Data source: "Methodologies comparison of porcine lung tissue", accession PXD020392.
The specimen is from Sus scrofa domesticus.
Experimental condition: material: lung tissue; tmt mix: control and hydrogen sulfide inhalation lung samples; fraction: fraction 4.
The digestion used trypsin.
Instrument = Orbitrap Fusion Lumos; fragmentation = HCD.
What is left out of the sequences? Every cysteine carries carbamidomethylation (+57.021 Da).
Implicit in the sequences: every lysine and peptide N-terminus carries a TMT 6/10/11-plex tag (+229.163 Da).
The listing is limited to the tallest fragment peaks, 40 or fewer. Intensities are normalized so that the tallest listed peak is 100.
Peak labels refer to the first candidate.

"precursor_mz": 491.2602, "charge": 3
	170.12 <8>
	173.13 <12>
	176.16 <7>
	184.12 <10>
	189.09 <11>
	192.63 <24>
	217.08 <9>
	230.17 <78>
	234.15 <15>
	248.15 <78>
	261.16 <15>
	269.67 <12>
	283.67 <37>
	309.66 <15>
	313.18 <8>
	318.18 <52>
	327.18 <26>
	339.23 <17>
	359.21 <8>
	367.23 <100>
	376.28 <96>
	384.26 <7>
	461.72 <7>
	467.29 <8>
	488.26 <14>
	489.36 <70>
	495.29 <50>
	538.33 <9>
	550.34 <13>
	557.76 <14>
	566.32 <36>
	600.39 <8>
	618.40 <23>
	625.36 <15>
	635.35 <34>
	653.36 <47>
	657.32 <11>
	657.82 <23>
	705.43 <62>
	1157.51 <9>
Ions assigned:
ion	m/z
whole tag	230.17
b1	359.21
y1	376.28
b2	488.26
y3	550.34
Proposed peptide: EEISPDSSK, carrying a sodium ion in place of a proton (+21.982 Da) at an undetermined site (confidence 40%)